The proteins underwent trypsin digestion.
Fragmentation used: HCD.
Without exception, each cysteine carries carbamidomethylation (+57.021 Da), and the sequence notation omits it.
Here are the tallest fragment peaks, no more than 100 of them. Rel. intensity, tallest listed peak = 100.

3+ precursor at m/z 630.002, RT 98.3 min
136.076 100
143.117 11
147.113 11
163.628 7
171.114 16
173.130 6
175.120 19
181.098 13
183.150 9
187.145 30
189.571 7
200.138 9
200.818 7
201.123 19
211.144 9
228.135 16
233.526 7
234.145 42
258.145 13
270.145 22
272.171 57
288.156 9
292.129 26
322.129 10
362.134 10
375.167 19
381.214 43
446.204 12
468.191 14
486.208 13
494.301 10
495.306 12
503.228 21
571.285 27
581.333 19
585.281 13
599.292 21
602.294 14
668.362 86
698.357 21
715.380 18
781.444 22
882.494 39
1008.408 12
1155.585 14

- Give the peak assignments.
  136.076 is imm Y; 143.117 is a2; 147.113 is y1; 171.114 is b2; 173.130 is IS-28 internal; 200.138 is NL-28 internal; 201.123 is IS internal; 228.135 is NL internal; 234.145 is y2; 258.145 is b3; 270.145 is ISS-18 internal; 288.156 is ISS internal; 292.129 is YQ internal; 381.214 is y3; 486.208 is b5-17; 494.301 is y4; 503.228 is b5; 581.333 is y5; 599.292 is b6-17; 668.362 is y6; 698.357 is b7-17; 715.380 is b7; 781.444 is y7; 882.494 is y8

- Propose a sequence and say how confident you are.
  IGSMNLVYQTISSLFSK
Assignment confidence: firm, 99%
Other possibilities: none

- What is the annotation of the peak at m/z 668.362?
  The peak at m/z 668.362 comes from y6, that is, the last 6 residues (SSLFSK), charge 1+.

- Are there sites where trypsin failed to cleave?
  No.

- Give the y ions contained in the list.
  y1, y2, y3, y4, y5, y6, y7 and y8.

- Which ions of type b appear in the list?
  b2, b3, b5 and b7.